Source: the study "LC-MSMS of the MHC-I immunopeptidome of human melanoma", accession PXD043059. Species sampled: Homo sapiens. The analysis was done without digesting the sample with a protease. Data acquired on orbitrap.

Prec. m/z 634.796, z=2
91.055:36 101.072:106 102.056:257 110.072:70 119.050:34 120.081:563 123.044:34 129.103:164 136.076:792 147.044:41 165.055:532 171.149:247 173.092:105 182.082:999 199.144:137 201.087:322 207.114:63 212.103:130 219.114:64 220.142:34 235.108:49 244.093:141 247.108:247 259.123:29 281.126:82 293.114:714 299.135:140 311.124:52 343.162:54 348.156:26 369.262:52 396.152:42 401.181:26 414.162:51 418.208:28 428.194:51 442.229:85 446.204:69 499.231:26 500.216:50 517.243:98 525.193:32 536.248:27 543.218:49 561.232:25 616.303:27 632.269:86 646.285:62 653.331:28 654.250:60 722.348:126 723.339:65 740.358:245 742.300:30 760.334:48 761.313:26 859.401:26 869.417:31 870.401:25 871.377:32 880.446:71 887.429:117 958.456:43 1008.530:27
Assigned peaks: 101.07: immonium Q; 102.06: immonium E; 120.08: immonium F; 136.08: immonium Y; 171.15: a2; 173.09: int(AE-CO); 182.08: y1; 199.14: b2; 201.09: int(AE); 207.11: int(SF-CO); 212.10: int(PN); 219.11: int(FA); 235.11: int(SF); 244.09: int(QD); 281.13: int(PNS-H2O); 293.11: y2-H2O; 299.14: int(PNS); 311.12: y2; 343.16: int(VQD); 348.16: int(FAE); 414.16: int(DPNS); 442.23: b4; 446.20: int(PNSF); 517.24: int(PNSFA); 646.29: int(PNSFAE); 653.33: b6; 722.35: b7-H2O; 723.34: b7-NH3; 740.36: b7; 869.42: b8-H2O; 870.40: b8-NH3; 887.43: b8; 958.46: b9
Top candidate: VVQDPNSFAEY [99%]
Bonds covered: 7 of 10 | Protein's organism: Homo sapiens | Measured neutral mass: 1267.577 Da